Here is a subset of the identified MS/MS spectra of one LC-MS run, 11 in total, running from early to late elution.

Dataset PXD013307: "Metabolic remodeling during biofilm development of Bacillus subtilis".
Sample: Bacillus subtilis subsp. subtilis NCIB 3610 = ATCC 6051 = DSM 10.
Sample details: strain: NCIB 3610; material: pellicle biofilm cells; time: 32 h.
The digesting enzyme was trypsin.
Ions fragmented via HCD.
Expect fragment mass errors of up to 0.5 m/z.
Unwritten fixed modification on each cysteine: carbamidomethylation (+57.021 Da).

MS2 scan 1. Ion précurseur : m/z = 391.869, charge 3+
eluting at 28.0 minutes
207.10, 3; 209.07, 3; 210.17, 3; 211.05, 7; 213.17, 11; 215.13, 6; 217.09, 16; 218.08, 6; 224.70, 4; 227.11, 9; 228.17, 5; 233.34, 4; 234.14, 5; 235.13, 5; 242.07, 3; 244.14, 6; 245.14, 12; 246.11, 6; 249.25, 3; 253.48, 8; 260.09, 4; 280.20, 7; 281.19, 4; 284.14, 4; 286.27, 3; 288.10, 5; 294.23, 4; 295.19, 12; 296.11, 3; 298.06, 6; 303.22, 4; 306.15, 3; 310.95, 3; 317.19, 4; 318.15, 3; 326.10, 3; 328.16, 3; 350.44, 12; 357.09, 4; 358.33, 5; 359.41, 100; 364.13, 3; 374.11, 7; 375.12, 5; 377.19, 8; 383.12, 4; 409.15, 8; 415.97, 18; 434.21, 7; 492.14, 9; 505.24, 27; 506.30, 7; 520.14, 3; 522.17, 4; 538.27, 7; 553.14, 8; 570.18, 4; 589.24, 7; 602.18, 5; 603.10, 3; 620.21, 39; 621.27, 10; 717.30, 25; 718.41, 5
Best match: EDVLPDAMRK (0.99)
Source protein: UPF0735 ACT domain-containing protein YszB (yszB, P21204)
Position in protein: 11-20
Precursor neutral mass: 1172.585 Da
Peak annotations:
m/z 303.22: y2 +RK
m/z 434.21: y3 +M
m/z 505.24: y4 +A
m/z 620.21: y5 +D
m/z 717.30: y6 +P
m/z 359.41: y6²⁺
m/z 415.97: y7²⁺ +L
m/z 245.14: b2 +ED
m/z 227.11: b2-H2O
m/z 217.09: a2
m/z 506.30: y4 iso1
m/z 621.27: y5 iso1
m/z 718.41: y6 iso1

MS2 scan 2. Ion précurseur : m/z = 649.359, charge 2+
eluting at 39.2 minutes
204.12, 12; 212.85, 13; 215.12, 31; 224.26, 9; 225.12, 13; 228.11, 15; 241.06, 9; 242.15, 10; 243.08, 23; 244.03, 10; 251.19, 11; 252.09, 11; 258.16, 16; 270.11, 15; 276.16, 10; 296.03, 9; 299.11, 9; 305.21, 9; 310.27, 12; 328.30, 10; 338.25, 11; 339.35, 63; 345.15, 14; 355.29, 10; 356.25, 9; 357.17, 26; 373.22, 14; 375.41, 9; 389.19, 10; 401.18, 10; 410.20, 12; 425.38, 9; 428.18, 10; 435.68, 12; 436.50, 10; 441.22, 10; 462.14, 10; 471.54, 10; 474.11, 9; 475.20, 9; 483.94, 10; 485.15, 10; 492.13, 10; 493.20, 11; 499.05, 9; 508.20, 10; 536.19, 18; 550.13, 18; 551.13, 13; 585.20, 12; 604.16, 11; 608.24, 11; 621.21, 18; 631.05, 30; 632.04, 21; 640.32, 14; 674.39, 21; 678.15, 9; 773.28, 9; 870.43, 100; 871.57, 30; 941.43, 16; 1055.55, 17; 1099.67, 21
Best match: ELNAPVSIEAVR (0.99)
Source protein: Transcriptional regulatory protein YxdJ (yxdJ, P42421)
Position in protein: 208-219
Precursor neutral mass: 1296.703 Da
Peak annotations:
m/z 345.15: y3 +AVR
m/z 474.11: y4 +E
m/z 674.39: y6 +SI
m/z 773.28: y7 +V
m/z 870.43: y8 +P
m/z 435.68: y8²⁺
m/z 941.43: y9 +A
m/z 1055.55: y10 +N
m/z 243.08: b2 +EL
m/z 357.17: b3 +N
m/z 428.18: b4 +A
m/z 225.12: b2-H2O
m/z 410.20: b4-H2O
m/z 508.20: b5-NH3
m/z 215.12: a2
m/z 640.32: p-H2O²⁺
m/z 871.57: y8 iso1

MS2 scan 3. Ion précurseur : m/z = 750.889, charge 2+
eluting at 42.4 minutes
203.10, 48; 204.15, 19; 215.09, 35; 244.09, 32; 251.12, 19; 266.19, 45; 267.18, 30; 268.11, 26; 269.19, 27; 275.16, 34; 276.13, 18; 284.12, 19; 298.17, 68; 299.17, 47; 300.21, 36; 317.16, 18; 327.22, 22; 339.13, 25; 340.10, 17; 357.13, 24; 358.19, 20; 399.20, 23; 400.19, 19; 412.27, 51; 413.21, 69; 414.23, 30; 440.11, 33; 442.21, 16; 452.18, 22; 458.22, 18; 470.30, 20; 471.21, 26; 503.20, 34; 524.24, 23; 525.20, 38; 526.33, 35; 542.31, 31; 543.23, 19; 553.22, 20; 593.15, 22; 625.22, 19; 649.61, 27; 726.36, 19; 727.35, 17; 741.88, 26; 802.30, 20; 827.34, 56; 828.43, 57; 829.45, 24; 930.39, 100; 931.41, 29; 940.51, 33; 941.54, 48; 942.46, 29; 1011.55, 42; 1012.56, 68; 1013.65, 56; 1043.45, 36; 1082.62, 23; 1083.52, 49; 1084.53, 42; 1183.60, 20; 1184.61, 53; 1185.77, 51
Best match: GTGELIGAALDAGAER (0.90)
Source protein: Glycerate kinase (glxK, P42100)
Position in protein: 113-128
Precursor neutral mass: 1499.763 Da
Peak annotations:
m/z 503.20: y5
m/z 802.30: y8 +ALD
m/z 930.39: y10 +GA
m/z 1043.45: y11 +I
m/z 458.22: b5
m/z 357.13: y3-H2O
m/z 327.22: b4-H2O
m/z 440.11: b5-H2O
m/z 553.22: b6-H2O
m/z 317.16: a4
m/z 741.88: p-H2O²⁺
m/z 931.41: y10 iso1

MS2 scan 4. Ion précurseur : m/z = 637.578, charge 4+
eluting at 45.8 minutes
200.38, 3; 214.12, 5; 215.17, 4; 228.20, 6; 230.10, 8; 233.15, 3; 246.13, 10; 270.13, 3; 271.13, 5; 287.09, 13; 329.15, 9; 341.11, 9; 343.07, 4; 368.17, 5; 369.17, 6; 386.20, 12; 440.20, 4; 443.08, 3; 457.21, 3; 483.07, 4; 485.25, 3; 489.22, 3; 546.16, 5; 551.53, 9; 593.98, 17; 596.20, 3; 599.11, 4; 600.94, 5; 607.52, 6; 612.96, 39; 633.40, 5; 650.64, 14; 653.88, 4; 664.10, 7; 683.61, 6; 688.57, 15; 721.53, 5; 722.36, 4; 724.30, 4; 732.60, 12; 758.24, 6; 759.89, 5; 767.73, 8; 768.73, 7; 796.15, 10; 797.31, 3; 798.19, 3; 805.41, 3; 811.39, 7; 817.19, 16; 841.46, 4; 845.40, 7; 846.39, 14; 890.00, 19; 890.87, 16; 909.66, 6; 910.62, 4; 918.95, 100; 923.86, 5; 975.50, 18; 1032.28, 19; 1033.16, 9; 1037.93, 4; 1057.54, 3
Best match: FLEQLTSTLEAEQTDGTPDKPVK (0.90)
Source protein: HTH-type transcriptional regulator PchR (pchR, P40762)
Position in protein: 147-169
Precursor neutral mass: 2546.283 Da
Peak annotations:
m/z 246.13: y2 +VK
m/z 343.07: y3 +P
m/z 841.46: y8
m/z 1057.54: y10 +TD
m/z 732.60: b6
m/z 796.15: b14²⁺
m/z 233.15: a2

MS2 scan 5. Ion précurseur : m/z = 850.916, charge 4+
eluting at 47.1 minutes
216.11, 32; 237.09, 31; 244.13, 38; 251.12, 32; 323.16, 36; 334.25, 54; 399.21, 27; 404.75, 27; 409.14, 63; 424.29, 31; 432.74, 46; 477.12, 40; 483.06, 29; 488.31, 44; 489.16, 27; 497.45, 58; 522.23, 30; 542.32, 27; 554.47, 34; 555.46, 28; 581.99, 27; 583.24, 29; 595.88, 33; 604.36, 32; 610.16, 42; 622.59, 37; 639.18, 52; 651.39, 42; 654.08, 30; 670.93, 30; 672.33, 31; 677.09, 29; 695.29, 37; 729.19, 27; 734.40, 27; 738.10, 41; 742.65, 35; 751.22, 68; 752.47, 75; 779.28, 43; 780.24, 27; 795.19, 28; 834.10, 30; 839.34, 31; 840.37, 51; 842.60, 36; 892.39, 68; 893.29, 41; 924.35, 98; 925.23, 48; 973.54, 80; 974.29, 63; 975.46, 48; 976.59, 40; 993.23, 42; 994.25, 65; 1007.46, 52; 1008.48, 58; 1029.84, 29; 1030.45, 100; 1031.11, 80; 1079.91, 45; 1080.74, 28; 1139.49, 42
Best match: GVLHDQELTYSVIVSEEHPEMPATVTEAYR (0.90)
Source protein: Octanoyltransferase LipM (lipM, P54511)
Position in protein: 82-111
Precursor neutral mass: 3399.635 Da
Peak annotations:
m/z 409.14: y3 +AYR
m/z 639.18: y5 +TE
m/z 839.34: y7 +TV
m/z 1007.46: y9 +PA
m/z 924.35: y16²⁺
m/z 973.54: y17²⁺ +V
m/z 1030.45: y18²⁺ +I
m/z 1079.91: y19²⁺ +V
m/z 522.23: b5
m/z 779.28: b7 +QE
m/z 892.39: b8 +L
m/z 780.24: b7 iso1
m/z 893.29: b8 iso1

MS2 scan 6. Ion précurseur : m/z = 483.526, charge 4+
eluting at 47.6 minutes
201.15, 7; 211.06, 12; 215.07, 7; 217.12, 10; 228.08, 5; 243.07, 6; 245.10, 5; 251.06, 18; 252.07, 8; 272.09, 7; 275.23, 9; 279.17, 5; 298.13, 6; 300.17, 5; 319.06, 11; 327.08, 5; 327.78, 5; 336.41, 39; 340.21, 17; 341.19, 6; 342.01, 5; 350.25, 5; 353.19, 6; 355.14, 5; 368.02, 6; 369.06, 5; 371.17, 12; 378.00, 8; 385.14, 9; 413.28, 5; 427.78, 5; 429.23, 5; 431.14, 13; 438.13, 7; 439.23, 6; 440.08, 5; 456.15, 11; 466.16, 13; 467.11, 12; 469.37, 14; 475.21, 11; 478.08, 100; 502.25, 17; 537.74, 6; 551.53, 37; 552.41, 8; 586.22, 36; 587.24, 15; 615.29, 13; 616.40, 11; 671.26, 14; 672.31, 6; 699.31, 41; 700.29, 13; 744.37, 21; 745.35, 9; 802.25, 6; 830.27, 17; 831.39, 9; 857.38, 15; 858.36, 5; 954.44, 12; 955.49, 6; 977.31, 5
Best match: TVRDNIMFPLEIAGVKK (0.99)
Source protein: Methionine import ATP-binding protein MetN (metN, O32169)
Position in protein: 98-114
Precursor neutral mass: 1930.075 Da
Peak annotations:
m/z 275.23: y2 +KK
m/z 431.14: y4 +GV
m/z 502.25: y5 +A
m/z 615.29: y6 +I
m/z 744.37: y7 +E
m/z 857.38: y8 +L
m/z 429.23: y8²⁺
m/z 954.44: y9 +P
m/z 478.08: y9²⁺
m/z 319.06: y9³⁺
m/z 551.53: y10²⁺ +F
m/z 201.15: b2 +TV
m/z 586.22: b5 +RDN
m/z 699.31: b6 +I
m/z 350.25: b6²⁺
m/z 830.27: b7 +M
m/z 977.31: b8 +F
m/z 537.74: b9²⁺ +P
m/z 671.26: a6
m/z 587.24: b5 iso1
m/z 700.29: b6 iso1
m/z 745.35: y7 iso1
m/z 831.39: b7 iso1
m/z 858.36: y8 iso1
m/z 955.49: y9 iso1

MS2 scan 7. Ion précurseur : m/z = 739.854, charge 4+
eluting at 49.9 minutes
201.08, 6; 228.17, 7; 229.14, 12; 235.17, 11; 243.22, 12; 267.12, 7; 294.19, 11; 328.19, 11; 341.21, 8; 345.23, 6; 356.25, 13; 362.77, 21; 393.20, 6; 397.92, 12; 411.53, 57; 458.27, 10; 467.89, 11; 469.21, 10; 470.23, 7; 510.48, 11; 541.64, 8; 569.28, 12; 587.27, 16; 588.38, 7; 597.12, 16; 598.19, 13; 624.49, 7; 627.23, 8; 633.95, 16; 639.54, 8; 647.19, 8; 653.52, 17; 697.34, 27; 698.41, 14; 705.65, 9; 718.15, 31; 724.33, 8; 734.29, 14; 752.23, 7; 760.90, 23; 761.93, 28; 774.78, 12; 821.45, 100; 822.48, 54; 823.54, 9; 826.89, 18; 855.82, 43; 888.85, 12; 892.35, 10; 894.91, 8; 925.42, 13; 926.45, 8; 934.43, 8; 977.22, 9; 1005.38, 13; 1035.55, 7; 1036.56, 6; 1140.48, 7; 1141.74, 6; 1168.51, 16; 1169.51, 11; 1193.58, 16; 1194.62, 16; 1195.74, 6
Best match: AYREWEGLYHEIFNEPEREDVFK (0.90)
Source protein: Phospholipase YtpA (ytpA, O34705)
Position in protein: 227-249
Precursor neutral mass: 2955.387 Da
Peak annotations:
m/z 294.19: y2 +FK
m/z 393.20: y3 +V
m/z 510.48: y8²⁺
m/z 705.65: y11²⁺ +FNE
m/z 761.93: y12²⁺ +I
m/z 826.89: y13²⁺ +E
m/z 894.91: y14²⁺ +H
m/z 597.12: y14³⁺
m/z 235.17: b2 +AY
m/z 892.35: b7
m/z 1005.38: b8 +L
m/z 1168.51: b9 +Y
m/z 653.52: b10²⁺ +H
m/z 718.15: b11²⁺ +E
m/z 774.78: b12²⁺ +I
m/z 855.82: b20³⁺
m/z 1140.48: a9
m/z 1169.51: b9 iso1

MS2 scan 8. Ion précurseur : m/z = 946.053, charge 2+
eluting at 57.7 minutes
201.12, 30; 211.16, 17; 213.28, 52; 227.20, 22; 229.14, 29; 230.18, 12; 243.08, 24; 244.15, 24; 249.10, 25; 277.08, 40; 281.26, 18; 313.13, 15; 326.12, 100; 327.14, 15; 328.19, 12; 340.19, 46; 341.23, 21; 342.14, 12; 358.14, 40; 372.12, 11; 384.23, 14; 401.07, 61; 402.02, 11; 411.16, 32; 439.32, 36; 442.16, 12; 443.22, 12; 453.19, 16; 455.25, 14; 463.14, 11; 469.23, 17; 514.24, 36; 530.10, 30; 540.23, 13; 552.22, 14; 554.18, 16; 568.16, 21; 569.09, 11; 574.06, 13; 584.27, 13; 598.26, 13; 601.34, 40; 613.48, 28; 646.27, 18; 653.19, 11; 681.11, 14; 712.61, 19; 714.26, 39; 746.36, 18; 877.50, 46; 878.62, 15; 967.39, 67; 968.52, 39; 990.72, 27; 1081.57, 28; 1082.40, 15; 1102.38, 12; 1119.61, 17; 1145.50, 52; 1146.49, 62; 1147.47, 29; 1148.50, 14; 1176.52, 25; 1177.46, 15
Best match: VLLILEENPSAVVLPER (0.99)
Source protein: Catechol-2,3-dioxygenase (catE, P54721)
Position in protein: 52-68
Precursor neutral mass: 1890.091 Da
Peak annotations:
m/z 401.07: y3 +PER
m/z 514.24: y4 +L
m/z 613.48: y5 +V
m/z 712.61: y6 +V
m/z 967.39: y9 +PSA
m/z 1081.57: y10 +N
m/z 213.28: b2 +VL
m/z 326.12: b3 +L
m/z 439.32: b4 +I
m/z 552.22: b5 +L
m/z 384.23: y3-NH3
m/z 402.02: y3 iso1
m/z 968.52: y9 iso1
m/z 1082.40: y10 iso1

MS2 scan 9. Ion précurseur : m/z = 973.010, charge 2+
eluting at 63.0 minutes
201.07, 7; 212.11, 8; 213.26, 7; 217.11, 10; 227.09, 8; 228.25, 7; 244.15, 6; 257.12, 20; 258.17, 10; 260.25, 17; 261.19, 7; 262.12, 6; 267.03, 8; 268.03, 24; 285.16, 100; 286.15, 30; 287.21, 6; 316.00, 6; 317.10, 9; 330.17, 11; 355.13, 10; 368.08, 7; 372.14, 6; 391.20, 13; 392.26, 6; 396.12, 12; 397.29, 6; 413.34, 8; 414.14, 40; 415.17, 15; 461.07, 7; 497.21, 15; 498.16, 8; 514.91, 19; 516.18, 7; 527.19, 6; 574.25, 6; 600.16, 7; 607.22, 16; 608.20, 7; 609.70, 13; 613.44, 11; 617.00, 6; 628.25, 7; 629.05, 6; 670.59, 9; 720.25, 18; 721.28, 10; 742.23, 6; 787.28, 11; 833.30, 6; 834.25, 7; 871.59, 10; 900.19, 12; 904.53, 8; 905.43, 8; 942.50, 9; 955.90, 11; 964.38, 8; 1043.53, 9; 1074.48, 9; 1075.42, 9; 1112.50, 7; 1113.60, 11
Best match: FHETLNEGLAILSEMIK (0.99)
Source protein: Alanine--tRNA ligase (alaS, O34526)
Position in protein: 361-377
Precursor neutral mass: 1944.005 Da
Peak annotations:
m/z 260.25: y2 +IK
m/z 391.20: y3 +M
m/z 607.22: y5 +SE
m/z 720.25: y6 +L
m/z 833.30: y7 +I
m/z 904.53: y8 +A
m/z 1074.48: y10 +GL
m/z 285.16: b2 +FH
m/z 414.14: b3 +E
m/z 628.25: b5 +TL
m/z 742.23: b6 +N
m/z 871.59: b7 +E
m/z 1112.50: b10 +GLA
m/z 613.44: b11²⁺ +I
m/z 267.03: b2-H2O
m/z 396.12: b3-H2O
m/z 497.21: b4-H2O
m/z 257.12: a2
m/z 600.16: a5
m/z 415.17: b3 iso1
m/z 608.20: y5 iso1
m/z 721.28: y6 iso1

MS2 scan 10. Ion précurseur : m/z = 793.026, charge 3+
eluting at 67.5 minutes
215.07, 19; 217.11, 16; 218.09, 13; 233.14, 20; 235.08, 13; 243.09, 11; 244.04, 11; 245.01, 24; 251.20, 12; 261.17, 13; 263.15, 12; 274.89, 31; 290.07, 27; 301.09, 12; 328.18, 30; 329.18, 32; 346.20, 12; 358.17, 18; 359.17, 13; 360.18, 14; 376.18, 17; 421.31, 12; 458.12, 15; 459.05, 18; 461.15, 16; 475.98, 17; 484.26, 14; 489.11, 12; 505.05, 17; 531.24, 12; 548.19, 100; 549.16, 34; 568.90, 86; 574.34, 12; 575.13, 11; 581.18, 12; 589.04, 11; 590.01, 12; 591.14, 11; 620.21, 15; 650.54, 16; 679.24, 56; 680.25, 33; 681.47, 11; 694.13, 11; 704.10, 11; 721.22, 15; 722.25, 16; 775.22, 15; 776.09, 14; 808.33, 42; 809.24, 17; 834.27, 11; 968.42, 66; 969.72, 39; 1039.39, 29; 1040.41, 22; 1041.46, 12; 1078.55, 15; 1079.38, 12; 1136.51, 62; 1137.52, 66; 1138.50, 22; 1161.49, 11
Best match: LTMLDFLEDYPACEMPFER (0.99)
Source protein: Bifunctional cytochrome P450/NADPH--P450 reductase 2 (cypB, O08336)
Position in protein: 803-821
Precursor neutral mass: 2376.056 Da
Peak annotations:
m/z 548.19: y4
m/z 274.89: y4²⁺
m/z 679.24: y5 +M
m/z 808.33: y6 +E
m/z 968.42: y7 +C
m/z 1039.39: y8 +A
m/z 1136.51: y9 +P
m/z 568.90: y9²⁺
m/z 650.54: y10²⁺ +Y
m/z 215.07: b2 +LT
m/z 346.20: b3 +M
m/z 574.34: b5 +LD
m/z 721.22: b6 +F
m/z 1078.55: b9 +LED
m/z 328.18: b3-H2O
m/z 549.16: y4 iso1
m/z 680.25: y5 iso1
m/z 809.24: y6 iso1
m/z 1040.41: y8 iso1
m/z 1079.38: b9 iso1

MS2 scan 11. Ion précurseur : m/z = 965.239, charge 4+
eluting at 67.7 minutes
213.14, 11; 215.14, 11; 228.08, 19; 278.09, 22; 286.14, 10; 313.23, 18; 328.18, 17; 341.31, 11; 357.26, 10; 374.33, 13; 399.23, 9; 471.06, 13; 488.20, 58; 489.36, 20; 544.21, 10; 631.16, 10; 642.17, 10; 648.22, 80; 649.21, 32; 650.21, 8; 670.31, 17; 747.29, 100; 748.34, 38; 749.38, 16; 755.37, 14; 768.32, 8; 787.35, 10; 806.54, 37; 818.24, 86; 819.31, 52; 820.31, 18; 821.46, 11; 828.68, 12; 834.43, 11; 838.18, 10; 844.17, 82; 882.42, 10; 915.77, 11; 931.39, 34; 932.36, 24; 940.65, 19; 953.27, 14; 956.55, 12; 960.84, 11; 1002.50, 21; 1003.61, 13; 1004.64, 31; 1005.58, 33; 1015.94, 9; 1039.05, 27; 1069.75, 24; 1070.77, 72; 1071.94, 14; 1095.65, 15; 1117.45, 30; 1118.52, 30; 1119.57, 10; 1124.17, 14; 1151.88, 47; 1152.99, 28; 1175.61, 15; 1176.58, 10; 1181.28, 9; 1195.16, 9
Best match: GLGLGVYDIHSPRVPSTEEMYNIIVDALAVCPTDR (0.90)
Source protein: 5-methyltetrahydropteroyltriglutamate--homocysteine methyltransferase (metE, P80877)
Position in protein: 689-723
Precursor neutral mass: 3856.927 Da
Peak annotations:
m/z 488.20: y4
m/z 648.22: y5 +C
m/z 747.29: y6 +V
m/z 374.33: y6²⁺
m/z 818.24: y7 +A
m/z 931.39: y8 +L
m/z 1002.50: y9 +A
m/z 1117.45: y10 +D
m/z 228.08: b3 +GLG
m/z 341.31: b4 +L
m/z 1004.64: b19²⁺
m/z 670.31: b19³⁺
m/z 1151.88: b21²⁺ +MY
m/z 768.32: b21³⁺
m/z 631.16: y5-NH3
m/z 960.84: p-H2O⁴⁺
m/z 489.36: y4 iso1
m/z 649.21: y5 iso1
m/z 748.34: y6 iso1
m/z 819.31: y7 iso1
m/z 932.36: y8 iso1
m/z 1003.61: y9 iso1